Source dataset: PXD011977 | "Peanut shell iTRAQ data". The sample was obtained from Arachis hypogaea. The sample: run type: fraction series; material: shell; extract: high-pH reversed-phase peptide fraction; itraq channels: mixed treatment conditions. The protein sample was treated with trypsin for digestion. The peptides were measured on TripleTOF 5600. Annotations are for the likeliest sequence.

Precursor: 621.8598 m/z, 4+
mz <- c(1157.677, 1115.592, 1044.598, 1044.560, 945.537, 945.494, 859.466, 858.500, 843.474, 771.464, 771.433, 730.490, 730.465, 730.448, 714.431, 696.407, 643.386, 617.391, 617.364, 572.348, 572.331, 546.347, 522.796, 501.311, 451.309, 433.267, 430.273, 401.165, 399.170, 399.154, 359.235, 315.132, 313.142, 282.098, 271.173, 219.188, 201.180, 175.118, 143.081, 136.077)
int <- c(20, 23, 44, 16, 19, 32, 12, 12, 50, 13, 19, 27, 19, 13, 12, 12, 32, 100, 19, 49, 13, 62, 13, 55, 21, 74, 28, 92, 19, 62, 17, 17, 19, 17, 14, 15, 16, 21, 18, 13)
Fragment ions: 175.118 y1 | 359.235 y3 | 430.273 y4 | 501.311 y5 | 572.348 y6 | 643.386 y7 | 714.431 y8 | 771.433 y9 | 945.494 y11 | 1115.592 y13 | 433.267 b1 | 546.347 b2 | 617.391 b3 | 730.465 b4 | 1044.598 b7 | 1157.677 b8 | 271.173 y2-NH3 | 617.364 precursor-H2O++++ | 143.081 int AA
Best match: [iTRAQ8plex]-QLALQEGLLVGISSGAAAAAAIR
Posterior probability: 0.99
Formula: C102[13C]7H190N31[15N]O33 | Intensity explained: 57% | Cleavages seen: 16 of 22 | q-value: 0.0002